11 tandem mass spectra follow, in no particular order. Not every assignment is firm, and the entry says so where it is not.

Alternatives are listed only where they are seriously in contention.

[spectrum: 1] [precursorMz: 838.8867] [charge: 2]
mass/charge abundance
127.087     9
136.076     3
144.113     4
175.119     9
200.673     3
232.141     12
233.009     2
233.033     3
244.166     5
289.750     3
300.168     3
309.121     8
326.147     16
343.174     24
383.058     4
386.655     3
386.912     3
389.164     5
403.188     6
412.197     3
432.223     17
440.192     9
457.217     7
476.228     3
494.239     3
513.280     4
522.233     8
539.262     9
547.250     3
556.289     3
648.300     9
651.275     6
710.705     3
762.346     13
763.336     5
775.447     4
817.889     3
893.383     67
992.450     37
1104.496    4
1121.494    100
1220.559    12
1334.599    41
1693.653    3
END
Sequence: NGK(carb)NVEVMNTDAEGR
Confidence in the match: 0.85
Share of listed intensity explained: 77%
Organism: Enterobacter cloacae
Labelled peaks: 175.119 is y1, 232.141 is y2, 326.147 is b3-NH3, 343.174 is b3, 432.223 is y4, 440.192 is b4-NH3, 457.217 is b4, 539.262 is b5-NH3, 547.250 is y5, 556.289 is b5, 648.300 is y6, 762.346 is y7, 893.383 is y8, 992.450 is y9, 1121.494 is y10, 1220.559 is y11, 1334.599 is y12

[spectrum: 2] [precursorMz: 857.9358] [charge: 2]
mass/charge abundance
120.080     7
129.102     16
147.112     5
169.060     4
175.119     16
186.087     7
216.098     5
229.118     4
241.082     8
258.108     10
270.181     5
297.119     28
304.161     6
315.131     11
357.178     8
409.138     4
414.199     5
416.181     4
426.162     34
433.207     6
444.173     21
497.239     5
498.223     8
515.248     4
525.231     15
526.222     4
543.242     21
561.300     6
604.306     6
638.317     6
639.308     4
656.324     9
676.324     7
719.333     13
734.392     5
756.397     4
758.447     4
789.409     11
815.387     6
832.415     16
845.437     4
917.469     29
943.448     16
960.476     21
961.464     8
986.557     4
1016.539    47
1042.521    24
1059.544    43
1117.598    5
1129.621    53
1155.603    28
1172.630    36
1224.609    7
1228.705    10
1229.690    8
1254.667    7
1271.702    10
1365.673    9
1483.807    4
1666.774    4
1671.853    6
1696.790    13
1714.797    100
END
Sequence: EGQEVIVQIDK(carb)EER
Confidence in the match: 0.85
Share of listed intensity explained: 52%
Organism: Enterobacter cloacae
Labelled peaks: 169.060 is b2-H2O, 175.119 is y1, 186.087 is GQ internal, 229.118 is EV internal, 258.108 is QE internal, 297.119 is b3-H2O, 304.161 is y2, 315.131 is b3, 357.178 is QEV internal, 414.199 is GQEV internal, 416.181 is y3-NH3, 426.162 is b4-H2O, 433.207 is y3, 444.173 is b4, 515.248 is a5, 525.231 is b5-H2O, 543.242 is b5, 604.306 is y4, 638.317 is b6-H2O, 656.324 is b6, 719.333 is y5, 756.397 is y12-NH3^2, 815.387 is y6-NH3, 832.415 is y6, 943.448 is y7-NH3, 960.476 is y7, 1042.521 is y8-NH3, 1059.544 is y8, 1155.603 is y9-NH3, 1172.630 is y9, 1254.667 is y10-NH3, 1271.702 is y10

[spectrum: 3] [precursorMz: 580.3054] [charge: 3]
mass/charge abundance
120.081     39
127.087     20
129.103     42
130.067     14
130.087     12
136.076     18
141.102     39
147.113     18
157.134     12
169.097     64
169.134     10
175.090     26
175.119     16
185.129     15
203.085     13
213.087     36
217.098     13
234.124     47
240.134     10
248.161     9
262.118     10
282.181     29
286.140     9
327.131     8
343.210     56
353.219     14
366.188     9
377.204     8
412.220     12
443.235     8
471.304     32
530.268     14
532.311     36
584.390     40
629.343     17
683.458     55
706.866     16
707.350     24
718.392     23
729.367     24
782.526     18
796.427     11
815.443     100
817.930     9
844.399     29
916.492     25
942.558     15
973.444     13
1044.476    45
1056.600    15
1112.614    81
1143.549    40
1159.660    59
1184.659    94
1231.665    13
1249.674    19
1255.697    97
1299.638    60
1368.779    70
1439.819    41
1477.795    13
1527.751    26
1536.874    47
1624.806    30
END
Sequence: NFGK(carb)HPVTPWGVQTK
Confidence in the match: 0.90
Share of listed intensity explained: 27%
Organism: Enterobacter cloacae
Labelled peaks: 120.081 is imm. F, 129.103 is y1-H2O, 130.087 is y1-NH3, 147.113 is y1, 234.124 is a2, 248.161 is y2, 262.118 is b2, 366.188 is GK(carb)H internal, 412.220 is b7^2, 532.311 is y5, 718.392 is y6, 815.443 is y7, 916.492 is y8, 1112.614 is y10, 1231.665 is y11-H2O, 1249.674 is y11, 1477.795 is y13

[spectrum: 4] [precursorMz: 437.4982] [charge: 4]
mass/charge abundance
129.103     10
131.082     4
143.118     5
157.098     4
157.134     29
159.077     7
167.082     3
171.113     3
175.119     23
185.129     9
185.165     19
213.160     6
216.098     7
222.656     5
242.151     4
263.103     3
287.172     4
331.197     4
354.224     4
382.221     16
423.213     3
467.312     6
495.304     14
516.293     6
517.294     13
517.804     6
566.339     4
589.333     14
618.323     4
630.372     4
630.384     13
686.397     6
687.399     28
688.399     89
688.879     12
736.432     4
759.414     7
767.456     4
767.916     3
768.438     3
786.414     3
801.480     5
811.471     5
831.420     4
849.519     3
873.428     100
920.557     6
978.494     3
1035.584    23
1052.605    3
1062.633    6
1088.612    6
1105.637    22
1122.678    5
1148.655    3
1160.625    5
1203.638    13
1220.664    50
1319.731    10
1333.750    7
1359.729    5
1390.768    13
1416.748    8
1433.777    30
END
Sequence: VLTGGVDANALHRPK(carb)R
Confidence in the match: 0.50
Labelled peaks: 175.119 is y1, 185.165 is a2, 213.160 is b2, 216.098 is TGG internal, 517.804 is y8^2, 688.879 is y12^2, 736.432 is y5, 767.916 is y14^2, 849.519 is y6, 920.557 is y7, 1088.612 is y9-NH3, 1105.637 is y9, 1203.638 is y10-NH3, 1220.664 is y10, 1319.731 is y11, 1359.729 is y12-NH3, 1416.748 is y13-NH3, 1433.777 is y13

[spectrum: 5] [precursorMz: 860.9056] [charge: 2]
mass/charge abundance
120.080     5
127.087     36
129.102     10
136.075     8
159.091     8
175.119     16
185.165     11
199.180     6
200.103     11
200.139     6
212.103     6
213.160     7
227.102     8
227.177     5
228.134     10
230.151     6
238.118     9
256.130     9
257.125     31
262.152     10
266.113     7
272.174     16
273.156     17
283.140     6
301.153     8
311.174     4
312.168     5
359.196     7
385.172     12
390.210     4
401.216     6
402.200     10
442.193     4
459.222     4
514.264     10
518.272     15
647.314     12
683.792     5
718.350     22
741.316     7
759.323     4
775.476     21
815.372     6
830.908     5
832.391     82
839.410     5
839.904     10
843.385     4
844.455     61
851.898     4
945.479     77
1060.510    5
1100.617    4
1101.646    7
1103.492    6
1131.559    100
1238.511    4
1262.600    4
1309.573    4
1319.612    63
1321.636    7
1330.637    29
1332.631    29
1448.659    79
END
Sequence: TK(carb)EGMWLNAEQQSR
Confidence in the match: 0.80
Runners-up: (carb)-TKEGMWLNAEQQSR (0.10)
Same sequence; the site is what is uncertain.
Labelled peaks (top candidate): 159.091 is imm. W, 175.119 is y1, 200.139 is LN-CO internal, 228.134 is LN internal, 256.130 is b2-NH3, 257.125 is QQ internal, 262.152 is y2, 273.156 is b2, 283.140 is K(carb)E-H2O internal, 301.153 is K(carb)E internal, 385.172 is b3-NH3, 390.210 is y3, 402.200 is b3, 442.193 is b4-NH3, 459.222 is b4, 518.272 is y4, 647.314 is y5, 718.350 is y6, 815.372 is y7-NH3, 832.391 is y7, 851.898 is prec-H2O^2, 945.479 is y8, 1131.559 is y9, 1262.600 is y10, 1319.612 is y11, 1448.659 is y12

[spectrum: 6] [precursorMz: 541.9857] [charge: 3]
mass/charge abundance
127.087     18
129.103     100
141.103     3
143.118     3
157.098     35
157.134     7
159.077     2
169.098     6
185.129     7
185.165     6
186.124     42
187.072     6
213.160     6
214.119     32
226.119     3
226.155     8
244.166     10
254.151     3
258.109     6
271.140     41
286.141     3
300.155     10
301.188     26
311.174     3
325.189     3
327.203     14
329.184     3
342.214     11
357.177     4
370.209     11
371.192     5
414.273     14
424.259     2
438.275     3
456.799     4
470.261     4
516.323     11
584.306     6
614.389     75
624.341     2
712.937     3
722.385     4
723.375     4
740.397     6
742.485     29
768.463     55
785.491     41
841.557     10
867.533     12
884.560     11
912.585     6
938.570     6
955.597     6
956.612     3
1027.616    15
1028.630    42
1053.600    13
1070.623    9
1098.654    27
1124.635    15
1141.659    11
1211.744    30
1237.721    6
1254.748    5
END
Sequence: GVNVLADAVK(carb)VTLGPK
Confidence in the match: 0.90
Share of listed intensity explained: 74%
Labelled peaks: 129.103 is a2, 157.098 is b2, 157.134 is LA-CO internal, 159.077 is AD-CO internal, 185.129 is LA internal, 185.165 is VL-CO internal, 186.124 is VN-CO internal, 187.072 is AD internal, 213.160 is VL internal, 214.119 is VN internal, 226.155 is y2-H2O, 244.166 is y2, 258.109 is ADA internal, 271.140 is b3, 286.141 is DAV internal, 300.155 is LAD internal, 301.188 is y3, 327.203 is NVL internal, 342.214 is a4, 357.177 is ADAV internal, 370.209 is b4, 371.192 is LADA internal, 414.273 is y4, 614.389 is y6, 722.385 is b8-H2O, 723.375 is b8-NH3, 740.397 is b8, 768.463 is y7-NH3, 785.491 is y7, 867.533 is y8-NH3, 884.560 is y8, 938.570 is y9-NH3, 955.597 is y9, 1053.600 is y10-NH3, 1070.623 is y10, 1124.635 is y11-NH3, 1141.659 is y11, 1237.721 is y12-NH3, 1254.748 is y12

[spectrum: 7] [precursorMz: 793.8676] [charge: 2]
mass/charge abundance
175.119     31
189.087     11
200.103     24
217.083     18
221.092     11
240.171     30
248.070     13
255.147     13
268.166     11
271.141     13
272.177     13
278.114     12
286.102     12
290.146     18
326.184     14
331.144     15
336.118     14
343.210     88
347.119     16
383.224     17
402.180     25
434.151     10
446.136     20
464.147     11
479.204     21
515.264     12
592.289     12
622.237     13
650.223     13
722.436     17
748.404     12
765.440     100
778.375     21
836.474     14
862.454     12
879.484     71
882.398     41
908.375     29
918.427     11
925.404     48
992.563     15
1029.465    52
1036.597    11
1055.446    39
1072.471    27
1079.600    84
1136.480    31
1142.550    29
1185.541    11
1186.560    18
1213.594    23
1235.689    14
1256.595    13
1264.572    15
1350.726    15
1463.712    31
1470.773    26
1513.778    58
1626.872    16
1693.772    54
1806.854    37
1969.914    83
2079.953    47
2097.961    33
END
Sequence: AGAMALFGEK(carb)YDDR
Confidence in the match: 0.90
Share of listed intensity explained: 17%
Organism: Enterobacter cloacae
Labelled peaks: 175.119 is y1, 200.103 is b3, 290.146 is y2, 331.144 is b4, 402.180 is b5, 515.264 is b6, 908.375 is y7-NH3, 925.404 is y7, 1055.446 is y8-NH3, 1072.471 is y8, 1185.541 is y9, 1256.595 is y10

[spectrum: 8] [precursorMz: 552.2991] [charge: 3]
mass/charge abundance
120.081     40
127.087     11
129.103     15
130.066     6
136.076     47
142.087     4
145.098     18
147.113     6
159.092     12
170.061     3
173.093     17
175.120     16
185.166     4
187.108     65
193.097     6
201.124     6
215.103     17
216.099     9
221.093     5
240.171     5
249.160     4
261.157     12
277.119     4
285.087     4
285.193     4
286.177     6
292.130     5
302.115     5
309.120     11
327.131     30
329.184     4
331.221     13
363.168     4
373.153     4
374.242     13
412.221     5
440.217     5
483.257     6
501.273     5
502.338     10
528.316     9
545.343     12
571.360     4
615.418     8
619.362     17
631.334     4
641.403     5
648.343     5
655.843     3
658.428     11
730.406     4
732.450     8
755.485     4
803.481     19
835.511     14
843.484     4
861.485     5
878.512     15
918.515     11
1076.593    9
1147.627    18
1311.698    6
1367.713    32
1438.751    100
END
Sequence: TAISQFEGYIK(carb)LNK
Confidence in the match: 0.90
Share of listed intensity explained: 32%
Labelled peaks: 120.081 is imm. F, 129.103 is y1-H2O, 136.076 is imm. Y, 145.098 is a2, 147.113 is y1, 173.093 is b2, 261.157 is y2, 286.177 is b3, 329.184 is ISQ internal, 363.168 is SQF internal, 374.242 is y3, 483.257 is b5-H2O, 501.273 is b5, 528.316 is y4-NH3, 545.343 is y4, 641.403 is y5-NH3, 648.343 is b6, 658.428 is y5, 861.485 is y7-NH3, 878.512 is y7

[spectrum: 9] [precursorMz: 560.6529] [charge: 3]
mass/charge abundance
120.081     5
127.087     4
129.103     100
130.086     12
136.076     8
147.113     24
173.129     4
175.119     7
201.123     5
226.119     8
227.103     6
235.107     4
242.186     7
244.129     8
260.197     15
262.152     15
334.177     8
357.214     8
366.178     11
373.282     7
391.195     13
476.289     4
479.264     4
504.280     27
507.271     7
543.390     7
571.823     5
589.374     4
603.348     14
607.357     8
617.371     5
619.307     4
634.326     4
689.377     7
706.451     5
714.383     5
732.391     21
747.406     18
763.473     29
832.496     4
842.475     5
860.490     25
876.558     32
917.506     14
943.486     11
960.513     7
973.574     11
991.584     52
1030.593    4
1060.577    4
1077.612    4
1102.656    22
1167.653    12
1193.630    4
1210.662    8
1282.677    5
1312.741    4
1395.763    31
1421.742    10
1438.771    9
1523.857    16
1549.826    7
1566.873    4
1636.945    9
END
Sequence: unidentified

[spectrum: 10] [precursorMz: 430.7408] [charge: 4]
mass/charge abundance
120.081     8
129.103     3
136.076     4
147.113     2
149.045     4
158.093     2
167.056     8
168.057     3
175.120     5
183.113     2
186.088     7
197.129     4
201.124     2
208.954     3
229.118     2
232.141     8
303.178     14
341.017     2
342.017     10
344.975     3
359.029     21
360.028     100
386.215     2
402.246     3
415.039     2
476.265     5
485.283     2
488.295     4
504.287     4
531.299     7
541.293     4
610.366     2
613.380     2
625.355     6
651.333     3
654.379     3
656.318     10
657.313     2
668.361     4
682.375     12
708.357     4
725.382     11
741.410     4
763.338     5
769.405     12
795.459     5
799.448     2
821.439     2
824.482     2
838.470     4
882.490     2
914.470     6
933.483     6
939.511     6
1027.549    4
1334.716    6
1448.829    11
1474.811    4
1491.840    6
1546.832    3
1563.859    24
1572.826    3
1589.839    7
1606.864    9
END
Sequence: LDGRPVMIIGHQK(carb)GR
Confidence in the match: 0.85
Share of listed intensity explained: 23%
Organism: Enterobacter cloacae
Labelled peaks: 158.093 is y1-NH3, 175.120 is y1, 201.124 is a2, 229.118 is b2, 232.141 is y2, 386.215 is y3-NH3, 531.299 is y4, 651.333 is y5-NH3, 668.361 is y5, 708.357 is y6-NH3, 725.382 is y6, 741.410 is a7, 769.405 is b7, 821.439 is y7-NH3, 838.470 is y7, 882.490 is b8, 1474.811 is y13-NH3, 1491.840 is y13, 1589.839 is y14-NH3, 1606.864 is y14

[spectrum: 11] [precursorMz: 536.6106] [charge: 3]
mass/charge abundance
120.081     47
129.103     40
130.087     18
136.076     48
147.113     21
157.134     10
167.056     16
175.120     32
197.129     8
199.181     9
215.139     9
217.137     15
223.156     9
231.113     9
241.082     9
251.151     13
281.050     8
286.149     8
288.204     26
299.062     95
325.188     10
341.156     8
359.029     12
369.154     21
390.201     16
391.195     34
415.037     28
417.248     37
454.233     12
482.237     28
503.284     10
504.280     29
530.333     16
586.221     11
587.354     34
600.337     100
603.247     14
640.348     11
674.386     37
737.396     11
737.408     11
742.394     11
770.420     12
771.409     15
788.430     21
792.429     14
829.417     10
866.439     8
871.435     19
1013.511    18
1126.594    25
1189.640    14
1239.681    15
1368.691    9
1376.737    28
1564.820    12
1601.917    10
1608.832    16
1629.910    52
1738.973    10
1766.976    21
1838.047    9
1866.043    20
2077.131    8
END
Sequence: (carb)-STHILFEHPLNEK
Confidence in the match: 0.80
Labelled peaks: 120.081 is imm. F, 129.103 is y1-H2O, 130.087 is y1-NH3, 147.113 is y1, 325.188 is PLN internal, 341.156 is a3, 369.154 is b3, 390.201 is y3, 454.233 is PLNE internal, 482.237 is b4, 503.284 is y4, 600.337 is y5, 737.396 is y6, 742.394 is b6, 866.439 is y7, 871.435 is b7, 1013.511 is y8, 1126.594 is y9, 1239.681 is y10, 1376.737 is y11

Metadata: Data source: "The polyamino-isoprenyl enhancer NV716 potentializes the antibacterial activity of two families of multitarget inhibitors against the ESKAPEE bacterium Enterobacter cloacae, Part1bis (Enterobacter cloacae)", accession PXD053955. Sample origin: Enterobacter cloacae. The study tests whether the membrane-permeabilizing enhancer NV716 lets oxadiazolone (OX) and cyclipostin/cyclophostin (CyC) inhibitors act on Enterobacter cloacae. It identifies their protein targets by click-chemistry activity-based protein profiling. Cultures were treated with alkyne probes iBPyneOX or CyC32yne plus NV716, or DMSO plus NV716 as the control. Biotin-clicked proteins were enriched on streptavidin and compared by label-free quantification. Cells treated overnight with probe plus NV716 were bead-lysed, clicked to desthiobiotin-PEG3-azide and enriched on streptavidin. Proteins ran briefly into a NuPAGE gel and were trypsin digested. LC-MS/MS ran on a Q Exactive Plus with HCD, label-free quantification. The protease here was trypsin. Measured on Q Exactive Plus. Charge deconvolution was applied to those fragments whose charge was readable.